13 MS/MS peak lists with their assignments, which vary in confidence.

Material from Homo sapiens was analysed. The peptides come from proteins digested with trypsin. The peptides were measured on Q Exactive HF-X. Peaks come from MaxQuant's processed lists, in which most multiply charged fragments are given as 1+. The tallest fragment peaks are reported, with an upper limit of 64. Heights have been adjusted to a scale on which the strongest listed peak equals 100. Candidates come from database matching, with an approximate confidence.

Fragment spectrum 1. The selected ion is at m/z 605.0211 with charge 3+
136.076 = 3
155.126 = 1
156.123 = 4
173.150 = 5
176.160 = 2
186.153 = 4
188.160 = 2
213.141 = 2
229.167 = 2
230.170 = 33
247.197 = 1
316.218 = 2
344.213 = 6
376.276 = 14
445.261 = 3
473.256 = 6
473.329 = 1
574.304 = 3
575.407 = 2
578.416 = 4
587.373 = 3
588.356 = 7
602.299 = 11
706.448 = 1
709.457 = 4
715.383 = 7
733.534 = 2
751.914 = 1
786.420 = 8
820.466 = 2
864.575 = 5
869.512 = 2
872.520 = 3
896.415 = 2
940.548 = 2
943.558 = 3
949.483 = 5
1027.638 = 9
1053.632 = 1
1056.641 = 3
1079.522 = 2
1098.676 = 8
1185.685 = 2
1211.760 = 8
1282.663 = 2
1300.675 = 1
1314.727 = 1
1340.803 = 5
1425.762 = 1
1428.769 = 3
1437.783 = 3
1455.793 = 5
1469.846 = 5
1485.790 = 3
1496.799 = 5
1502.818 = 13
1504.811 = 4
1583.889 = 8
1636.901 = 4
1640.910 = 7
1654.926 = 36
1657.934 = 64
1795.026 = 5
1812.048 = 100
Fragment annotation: 136.08 imm. Y, 230.17 whole tag, 316.22 a1, 344.21 b1, 376.28 y1, 445.26 a2, 473.26 b2, 574.30 a3, 602.30 b3, 715.38 b4, 733.53 y2, 786.42 b5, 864.58 y3, 949.48 b6, 1027.64 y4, 1098.68 y5, 1211.76 y6, 1340.80 y7, 1437.78 b8, 1469.85 y8
Top candidate: (tmt)-NEELAYMK(tmt)K(tmt)
Match probability: 0.99
Calculated mass: 1812.0424 Da | Share of listed intensity explained: 31% | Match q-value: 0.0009

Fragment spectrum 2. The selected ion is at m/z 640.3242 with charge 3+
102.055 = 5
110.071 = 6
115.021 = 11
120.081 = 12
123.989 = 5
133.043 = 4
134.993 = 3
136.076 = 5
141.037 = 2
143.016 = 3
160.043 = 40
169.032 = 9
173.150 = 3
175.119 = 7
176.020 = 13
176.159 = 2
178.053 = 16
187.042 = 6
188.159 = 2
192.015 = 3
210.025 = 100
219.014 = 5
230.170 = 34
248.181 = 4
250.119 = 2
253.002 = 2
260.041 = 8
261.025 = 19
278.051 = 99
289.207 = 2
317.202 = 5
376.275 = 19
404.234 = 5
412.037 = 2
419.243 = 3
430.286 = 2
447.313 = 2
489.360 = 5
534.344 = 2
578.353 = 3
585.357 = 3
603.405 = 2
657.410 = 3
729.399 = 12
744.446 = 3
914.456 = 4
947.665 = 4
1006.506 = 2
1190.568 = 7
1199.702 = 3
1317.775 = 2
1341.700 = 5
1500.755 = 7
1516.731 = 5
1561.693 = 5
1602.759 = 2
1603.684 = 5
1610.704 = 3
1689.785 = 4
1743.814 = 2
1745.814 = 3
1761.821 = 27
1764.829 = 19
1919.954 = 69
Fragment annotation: 102.06 imm. E, 120.08 imm. F, 133.04 imm. C(cam), 230.17 whole tag, 289.21 a1, 317.20 b1, 376.28 y1, 404.23 b2, 729.40 b5, 914.46 y5, 1190.57 y7, 1602.76 y11
Top candidate: (tmt)-SSPVEFEC(cam)INEK(tmt) + a sodium ion in place of a proton (+21.982 Da) (site open)
Match probability: 0.35

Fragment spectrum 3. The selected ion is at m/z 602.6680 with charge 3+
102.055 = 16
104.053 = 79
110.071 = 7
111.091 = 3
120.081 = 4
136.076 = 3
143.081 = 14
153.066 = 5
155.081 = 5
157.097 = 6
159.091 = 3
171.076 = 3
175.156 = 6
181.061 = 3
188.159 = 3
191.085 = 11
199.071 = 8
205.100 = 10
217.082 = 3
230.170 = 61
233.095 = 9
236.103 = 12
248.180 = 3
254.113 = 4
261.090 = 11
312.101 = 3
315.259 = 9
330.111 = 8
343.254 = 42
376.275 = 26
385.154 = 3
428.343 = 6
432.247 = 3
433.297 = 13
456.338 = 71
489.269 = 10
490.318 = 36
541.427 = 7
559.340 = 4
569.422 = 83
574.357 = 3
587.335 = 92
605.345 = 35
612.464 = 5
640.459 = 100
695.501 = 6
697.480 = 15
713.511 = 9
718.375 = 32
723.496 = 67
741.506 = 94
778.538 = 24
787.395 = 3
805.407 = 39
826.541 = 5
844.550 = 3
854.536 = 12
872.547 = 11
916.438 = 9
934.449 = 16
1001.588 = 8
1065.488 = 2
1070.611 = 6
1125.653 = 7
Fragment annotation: 102.06 imm. E, 104.05 imm. M, 199.07 internal-ES-H2O, 205.10 internal-TM-CO, 217.08 internal-ES, 230.17 whole tag, 233.10 internal-TM, 261.09 internal-ME, 315.26 a1, 343.25 b1, 376.28 y1, 428.34 a2, 433.30 y2, 456.34 b2, 490.32 y3, 541.43 a3, 569.42 b3, 587.34 y4, 612.46 a4, 640.46 b4, 713.51 a5, 718.38 y5, 723.50 b5-H2O, 741.51 b5, 787.40 y6-H2O, 805.41 y6, 844.55 a6, 854.54 b6-H2O, 872.55 b6, 916.44 y7-H2O, 934.45 y7, 1001.59 b7, 1065.49 y8, 1070.61 b8-H2O
Top candidate: (tmt)-LLLATMESMN(-nh3)GGK(tmt)
Match probability: 0.75

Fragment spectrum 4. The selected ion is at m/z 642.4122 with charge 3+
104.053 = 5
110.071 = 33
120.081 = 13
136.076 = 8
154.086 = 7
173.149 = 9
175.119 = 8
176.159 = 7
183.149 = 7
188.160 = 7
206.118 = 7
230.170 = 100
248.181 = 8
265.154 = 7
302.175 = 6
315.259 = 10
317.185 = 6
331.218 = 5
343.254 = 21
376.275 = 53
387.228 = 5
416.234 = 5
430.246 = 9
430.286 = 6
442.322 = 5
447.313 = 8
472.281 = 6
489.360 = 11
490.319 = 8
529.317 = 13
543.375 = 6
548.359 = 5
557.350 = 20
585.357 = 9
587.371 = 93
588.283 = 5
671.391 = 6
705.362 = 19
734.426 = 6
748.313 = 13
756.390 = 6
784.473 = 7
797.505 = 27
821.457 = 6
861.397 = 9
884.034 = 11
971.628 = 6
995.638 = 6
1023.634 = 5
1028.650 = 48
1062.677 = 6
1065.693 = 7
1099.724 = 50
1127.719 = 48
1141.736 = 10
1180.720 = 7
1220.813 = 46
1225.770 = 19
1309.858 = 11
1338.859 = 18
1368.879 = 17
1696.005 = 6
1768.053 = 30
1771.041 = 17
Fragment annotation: 230.17 whole tag, 315.26 a1, 343.25 b1, 376.28 y1, 442.32 b2, 490.32 y2, 557.35 b3, 587.37 y3, 797.51 y5, 971.63 b5, 1028.65 b6, 1099.72 a7, 1127.72 b7
Top candidate: (tmt)-LVDGK(tmt)GVPIPNK(tmt) isolated at M+1
Match probability: 0.99
Calculated mass: 1923.2126 Da | Share of listed intensity explained: 49% | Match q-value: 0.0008

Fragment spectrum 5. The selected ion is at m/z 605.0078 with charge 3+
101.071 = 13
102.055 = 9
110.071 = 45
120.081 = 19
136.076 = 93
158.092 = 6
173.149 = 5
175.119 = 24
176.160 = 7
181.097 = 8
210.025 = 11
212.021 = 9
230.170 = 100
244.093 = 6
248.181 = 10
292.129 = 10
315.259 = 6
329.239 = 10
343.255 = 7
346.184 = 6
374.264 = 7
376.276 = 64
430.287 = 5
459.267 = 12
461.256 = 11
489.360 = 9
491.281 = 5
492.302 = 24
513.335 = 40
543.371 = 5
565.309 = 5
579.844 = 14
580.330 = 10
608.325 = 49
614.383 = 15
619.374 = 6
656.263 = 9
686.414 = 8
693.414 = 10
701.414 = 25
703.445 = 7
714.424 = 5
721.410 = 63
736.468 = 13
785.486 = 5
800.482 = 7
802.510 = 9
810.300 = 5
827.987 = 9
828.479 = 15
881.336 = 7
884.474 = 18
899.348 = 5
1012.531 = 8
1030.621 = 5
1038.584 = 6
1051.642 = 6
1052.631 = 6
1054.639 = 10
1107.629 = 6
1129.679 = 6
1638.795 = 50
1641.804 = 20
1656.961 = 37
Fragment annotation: 101.07 imm. Q, 110.07 imm. H, 120.08 imm. F, 136.08 imm. Y, 230.17 whole tag, 292.13 internal-YQ, 376.28 y1, 461.26 b3, 513.34 y2, 580.33 a4, 608.33 b4, 614.38 y3, 693.41 a5, 701.41 y4, 721.41 b5, 800.48 y5, 884.47 b6, 1012.53 b7
Top candidate: (tmt)-SGSFLYQVSTHK(tmt) isolated at M+1
Match probability: 0.99
Calculated mass: 1810.9983 Da | Share of listed intensity explained: 56% | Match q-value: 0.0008 | Protein match: Filaggrin (FLG, P20930) | Location: 790-801

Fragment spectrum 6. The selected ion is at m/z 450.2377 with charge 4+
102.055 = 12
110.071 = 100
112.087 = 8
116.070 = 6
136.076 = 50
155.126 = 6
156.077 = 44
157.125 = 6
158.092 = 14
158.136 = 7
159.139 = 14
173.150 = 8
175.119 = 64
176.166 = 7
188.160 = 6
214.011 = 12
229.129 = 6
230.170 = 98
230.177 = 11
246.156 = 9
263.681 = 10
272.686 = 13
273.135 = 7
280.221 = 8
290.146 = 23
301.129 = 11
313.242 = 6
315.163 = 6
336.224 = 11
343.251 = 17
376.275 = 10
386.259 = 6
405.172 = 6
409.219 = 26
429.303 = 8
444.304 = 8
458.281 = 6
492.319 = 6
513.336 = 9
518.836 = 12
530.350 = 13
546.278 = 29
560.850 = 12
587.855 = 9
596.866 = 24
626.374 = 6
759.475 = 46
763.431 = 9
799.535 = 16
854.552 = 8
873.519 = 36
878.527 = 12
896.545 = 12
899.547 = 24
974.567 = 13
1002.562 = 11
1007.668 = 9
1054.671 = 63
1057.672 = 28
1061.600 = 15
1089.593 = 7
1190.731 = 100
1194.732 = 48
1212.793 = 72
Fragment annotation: 102.06 imm. E, 110.07 imm. H, 112.09 imm. R-NH3, 136.08 imm. Y, 158.09 y1-NH3, 175.12 y1, 229.13 y2-NH3, 230.17 whole tag, 246.16 y2, 409.22 y3, 546.28 y4, 759.48 b3, 873.52 b4, 974.57 a5, 1002.56 b5, 1061.60 a6, 1089.59 b6
Top candidate: (tmt)-K(tmt)GN(deam)NESYHYAR
Match probability: 0.90
Lower-ranked matches: (tmt)-K(tmt)GNN(deam)ESYHYAR (0.05)
The doubt is over which residue is modified.
Calculated mass: 1796.9211 Da | Share of listed intensity explained: 41% | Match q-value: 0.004 | Protein match: 1,4-alpha-glucan-branching enzyme (GBE1, Q04446) | Location: 554-564

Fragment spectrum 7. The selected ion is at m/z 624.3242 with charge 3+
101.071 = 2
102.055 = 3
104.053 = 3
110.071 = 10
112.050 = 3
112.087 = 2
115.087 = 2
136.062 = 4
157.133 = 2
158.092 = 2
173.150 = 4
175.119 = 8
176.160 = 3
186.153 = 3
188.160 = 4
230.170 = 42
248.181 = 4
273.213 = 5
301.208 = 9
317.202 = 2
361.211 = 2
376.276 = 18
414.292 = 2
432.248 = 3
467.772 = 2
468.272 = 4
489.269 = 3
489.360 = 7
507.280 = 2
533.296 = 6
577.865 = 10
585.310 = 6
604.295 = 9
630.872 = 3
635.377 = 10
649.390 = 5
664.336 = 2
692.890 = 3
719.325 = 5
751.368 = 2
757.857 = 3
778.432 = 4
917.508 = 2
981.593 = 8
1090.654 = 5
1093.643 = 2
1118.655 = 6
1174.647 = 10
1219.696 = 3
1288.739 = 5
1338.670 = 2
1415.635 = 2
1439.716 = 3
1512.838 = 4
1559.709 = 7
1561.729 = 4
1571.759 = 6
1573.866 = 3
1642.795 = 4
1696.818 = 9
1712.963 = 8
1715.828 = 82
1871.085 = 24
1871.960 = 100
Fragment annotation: 102.06 imm. E, 104.05 imm. M, 112.09 imm. R-NH3, 230.17 whole tag, 273.21 a1, 301.21 b1, 376.28 y1, 432.25 b2, 467.77 y5++, 489.36 y2, 533.30 b3, 649.39 y3, 664.34 b4, 751.37 b5, 778.43 y4, 917.51 y5-NH3, 1338.67 y9, 1439.72 y10
Top candidate: (tmt)-AMTMSGEREC(cam)LK(tmt)
Match probability: 0.90
Calculated mass: 1869.9517 Da | Share of listed intensity explained: 23% | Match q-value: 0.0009 | Protein match: 26S proteasome non-ATPase regulatory subunit 2 (PSMD2, Q13200) | Location: 130-141

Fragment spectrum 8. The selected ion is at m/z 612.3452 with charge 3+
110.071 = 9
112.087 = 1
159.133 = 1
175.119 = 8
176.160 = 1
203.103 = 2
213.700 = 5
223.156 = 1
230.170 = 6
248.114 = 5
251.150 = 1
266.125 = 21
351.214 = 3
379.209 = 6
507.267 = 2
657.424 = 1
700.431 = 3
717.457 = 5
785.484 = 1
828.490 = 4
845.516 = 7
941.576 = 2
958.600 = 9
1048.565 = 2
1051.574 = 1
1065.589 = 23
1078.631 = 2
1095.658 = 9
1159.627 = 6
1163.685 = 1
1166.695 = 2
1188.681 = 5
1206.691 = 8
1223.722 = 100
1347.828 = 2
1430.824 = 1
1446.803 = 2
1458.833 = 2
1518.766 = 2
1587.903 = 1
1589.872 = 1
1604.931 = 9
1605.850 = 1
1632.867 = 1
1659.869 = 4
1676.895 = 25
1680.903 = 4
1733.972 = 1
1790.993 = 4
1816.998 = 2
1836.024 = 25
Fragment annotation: 112.09 imm. R-NH3, 175.12 y1, 203.10 a2, 230.17 whole tag, 1347.83 y7, 1458.83 b9, 1587.90 y10-NH3, 1589.87 b10, 1604.93 y10, 1733.97 y11
Top candidate: TEGAEK(tmt)K(tmt)QQMAR
Match probability: 0.75

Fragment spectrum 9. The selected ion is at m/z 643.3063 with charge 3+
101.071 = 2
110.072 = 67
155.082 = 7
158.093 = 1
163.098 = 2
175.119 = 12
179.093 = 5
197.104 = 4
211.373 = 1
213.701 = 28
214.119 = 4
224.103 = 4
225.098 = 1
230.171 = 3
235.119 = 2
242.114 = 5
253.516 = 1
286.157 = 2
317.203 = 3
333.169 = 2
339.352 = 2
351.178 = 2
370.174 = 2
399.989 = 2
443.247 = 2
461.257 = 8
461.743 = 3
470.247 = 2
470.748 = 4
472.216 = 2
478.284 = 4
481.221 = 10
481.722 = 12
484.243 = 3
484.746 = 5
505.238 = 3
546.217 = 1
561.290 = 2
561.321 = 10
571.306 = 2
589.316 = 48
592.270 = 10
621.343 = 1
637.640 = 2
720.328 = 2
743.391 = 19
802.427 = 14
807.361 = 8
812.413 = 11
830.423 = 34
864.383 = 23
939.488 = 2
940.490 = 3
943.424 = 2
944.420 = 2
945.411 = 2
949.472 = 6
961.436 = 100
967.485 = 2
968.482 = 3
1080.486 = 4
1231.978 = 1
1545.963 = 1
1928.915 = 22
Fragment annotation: 101.07 imm. Q, 110.07 imm. H, 155.08 internal-PG, 158.09 y1-NH3, 175.12 y1, 197.10 internal-SH-CO, 224.10 internal-PGS-H2O, 225.10 internal-SH, 230.17 whole tag, 235.12 internal-HP, 242.11 internal-PGS, 317.20 b1, 370.17 internal-GSQP, 443.25 b3-H2O, 461.26 b3, 472.22 y10-H2O++, 481.22 y10++, 484.24 b8++, 505.24 y5, 561.32 a4, 571.31 b4-H2O, 589.32 b4, 592.27 y6, 720.33 y7, 743.39 b6, 802.43 a7, 807.36 y8, 812.41 b7-H2O, 830.42 b7, 864.38 y9, 939.49 a8, 943.42 y10-H2O, 944.42 y10-H2O isotope, 949.47 b8-H2O, 961.44 y10, 967.49 b8, 1080.49 y11-H2O
Top candidate: (tmt)-SGSQPGSHPGSQSGSGER
Match probability: 0.99
Calculated mass: 1926.8983 Da | Share of listed intensity explained: 79% | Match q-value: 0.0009 | Protein match: Mitogen-activated protein kinase kinase kinase kinase 4 (MAP4K4, O95819) | Location: 686-703

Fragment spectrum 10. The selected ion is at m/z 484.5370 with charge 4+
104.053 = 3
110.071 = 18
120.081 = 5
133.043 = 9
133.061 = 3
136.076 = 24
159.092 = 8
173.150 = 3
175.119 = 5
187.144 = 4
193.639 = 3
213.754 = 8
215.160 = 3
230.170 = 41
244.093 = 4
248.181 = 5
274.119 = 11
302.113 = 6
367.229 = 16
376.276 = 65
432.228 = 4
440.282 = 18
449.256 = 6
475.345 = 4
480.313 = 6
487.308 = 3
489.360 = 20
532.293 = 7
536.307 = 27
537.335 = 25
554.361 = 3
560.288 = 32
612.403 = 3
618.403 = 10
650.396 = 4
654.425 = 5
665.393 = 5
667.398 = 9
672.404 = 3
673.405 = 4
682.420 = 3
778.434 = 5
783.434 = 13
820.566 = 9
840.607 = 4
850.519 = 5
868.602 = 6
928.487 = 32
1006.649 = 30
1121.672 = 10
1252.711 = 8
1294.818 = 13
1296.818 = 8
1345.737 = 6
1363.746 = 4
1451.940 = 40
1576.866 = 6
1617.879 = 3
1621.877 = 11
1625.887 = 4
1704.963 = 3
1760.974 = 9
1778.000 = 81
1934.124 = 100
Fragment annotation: 104.05 imm. M, 159.09 imm. W, 193.64 b1++, 230.17 whole tag, 376.28 y1, 440.28 b2-NH3, 537.34 b3-NH3, 554.36 b3, 654.43 a4, 665.39 b4-NH3, 682.42 b4, 820.57 y3, 928.49 b6, 1006.65 y4, 1121.67 y5, 1252.71 y6, 1363.75 y7-NH3, 1934.12 prec
Top candidate: (tmt)-RAPQMDWSK(tmt)K(tmt) isolated at M+1
Match probability: 0.99
Calculated mass: 1933.1176 Da | Share of listed intensity explained: 43% | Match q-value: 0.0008 | Protein match: Na(+)/H(+) exchange regulatory cofactor NHE-RF1 (NHERF1, O14745) | Location: 342-351

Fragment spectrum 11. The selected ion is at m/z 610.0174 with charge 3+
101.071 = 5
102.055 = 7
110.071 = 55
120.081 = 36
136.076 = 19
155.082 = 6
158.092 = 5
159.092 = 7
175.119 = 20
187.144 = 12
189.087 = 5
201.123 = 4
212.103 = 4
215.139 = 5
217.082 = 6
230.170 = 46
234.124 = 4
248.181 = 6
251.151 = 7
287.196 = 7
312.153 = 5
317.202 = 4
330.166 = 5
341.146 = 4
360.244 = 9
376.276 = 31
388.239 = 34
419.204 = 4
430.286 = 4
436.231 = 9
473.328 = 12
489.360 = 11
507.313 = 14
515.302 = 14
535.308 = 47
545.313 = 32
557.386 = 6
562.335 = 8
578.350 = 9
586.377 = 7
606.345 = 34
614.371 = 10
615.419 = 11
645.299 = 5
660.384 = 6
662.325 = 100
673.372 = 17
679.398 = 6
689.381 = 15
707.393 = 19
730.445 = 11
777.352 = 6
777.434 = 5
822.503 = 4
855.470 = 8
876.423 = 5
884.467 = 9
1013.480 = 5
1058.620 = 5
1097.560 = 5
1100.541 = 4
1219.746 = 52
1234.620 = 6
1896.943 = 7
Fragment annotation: 101.07 imm. Q, 158.09 y1-NH3, 175.12 y1, 230.17 whole tag, 317.20 b1, 430.29 b2, 545.31 b3, 615.42 y5, 673.37 b4, 730.45 y6, 884.47 b7, 1058.62 y10
Top candidate: (tmt)-SLDQPGGTLDLTLIR
Match probability: 0.90
Calculated mass: 1827.0305 Da | Share of listed intensity explained: 19% | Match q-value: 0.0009 | Protein match: Transcription intermediary factor 1-beta (TRIM28, Q13263) | Location: 730-744

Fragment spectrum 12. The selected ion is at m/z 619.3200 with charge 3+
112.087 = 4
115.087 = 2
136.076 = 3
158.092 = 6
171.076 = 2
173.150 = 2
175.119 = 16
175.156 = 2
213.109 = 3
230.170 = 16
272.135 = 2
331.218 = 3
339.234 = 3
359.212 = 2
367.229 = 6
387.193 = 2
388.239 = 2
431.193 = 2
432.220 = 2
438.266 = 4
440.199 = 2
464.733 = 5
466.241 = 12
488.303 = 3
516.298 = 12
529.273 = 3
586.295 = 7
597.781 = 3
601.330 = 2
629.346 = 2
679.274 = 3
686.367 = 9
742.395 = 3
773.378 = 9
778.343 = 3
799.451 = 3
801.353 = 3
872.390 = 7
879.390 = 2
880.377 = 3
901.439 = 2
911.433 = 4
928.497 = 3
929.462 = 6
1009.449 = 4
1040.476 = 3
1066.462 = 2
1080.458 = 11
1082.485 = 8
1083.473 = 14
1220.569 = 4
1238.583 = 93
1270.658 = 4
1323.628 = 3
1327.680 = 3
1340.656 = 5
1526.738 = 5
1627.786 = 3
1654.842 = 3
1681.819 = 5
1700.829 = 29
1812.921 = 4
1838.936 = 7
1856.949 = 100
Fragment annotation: 112.09 imm. R-NH3, 158.09 y1-NH3, 175.12 y1, 230.17 whole tag, 331.22 b1, 388.24 b2, 432.22 y4, 464.73 y9++, 488.30 a3, 516.30 b3, 529.27 y5, 586.30 y6, 629.35 b4, 686.37 b5, 742.40 y7, 799.45 b6, 911.43 y9-NH3, 928.50 b7, 1040.48 y10-NH3, 1270.66 b10, 1323.63 y13-NH3, 1327.68 b11, 1340.66 y13
Top candidate: (tmt)-TGQP(ox)GLEGERGPP(ox)GSR
Match probability: 0.75

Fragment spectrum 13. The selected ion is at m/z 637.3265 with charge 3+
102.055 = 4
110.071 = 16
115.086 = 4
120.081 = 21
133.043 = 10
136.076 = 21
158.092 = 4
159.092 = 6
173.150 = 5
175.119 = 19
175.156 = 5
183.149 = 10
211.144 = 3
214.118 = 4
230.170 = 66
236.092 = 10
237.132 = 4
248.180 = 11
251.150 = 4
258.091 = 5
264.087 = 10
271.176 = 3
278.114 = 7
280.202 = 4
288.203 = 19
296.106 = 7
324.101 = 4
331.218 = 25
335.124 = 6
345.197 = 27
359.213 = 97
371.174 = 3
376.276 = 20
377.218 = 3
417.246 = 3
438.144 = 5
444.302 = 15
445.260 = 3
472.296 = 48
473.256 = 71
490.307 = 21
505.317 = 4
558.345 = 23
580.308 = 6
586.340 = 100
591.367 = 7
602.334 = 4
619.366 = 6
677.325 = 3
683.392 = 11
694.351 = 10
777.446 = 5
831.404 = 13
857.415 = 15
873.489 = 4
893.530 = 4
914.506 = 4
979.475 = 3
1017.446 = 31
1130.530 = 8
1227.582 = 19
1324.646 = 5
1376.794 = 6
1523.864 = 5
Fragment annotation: 102.06 imm. E, 133.04 imm. C(cam), 136.08 imm. Y, 158.09 y1-NH3, 175.12 y1, 183.15 internal-LP-CO, 211.14 internal-LP, 230.17 whole tag, 271.18 y2-NH3, 278.11 internal-YN, 288.20 y2, 296.11 internal-C(cam)Y-CO, 324.10 internal-C(cam)Y, 345.20 b1, 371.17 internal-PIC(cam), 417.25 y3, 438.14 internal-C(cam)YN, 445.26 a2, 473.26 b2, 558.35 a3, 580.31 y4, 586.34 b3, 677.33 y5-NH3, 683.39 b4, 694.35 y5, 857.42 y6, 893.53 b6, 1017.45 y7, 1130.53 y8, 1227.58 y9, 1324.65 y10
Top candidate: (tmt)-N(deam)QLPPIC(cam)YNYEIR
Match probability: 0.98
Calculated mass: 1908.9607 Da | Share of listed intensity explained: 56% | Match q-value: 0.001 | Protein match: Mucin-5AC (MUC5AC, P98088)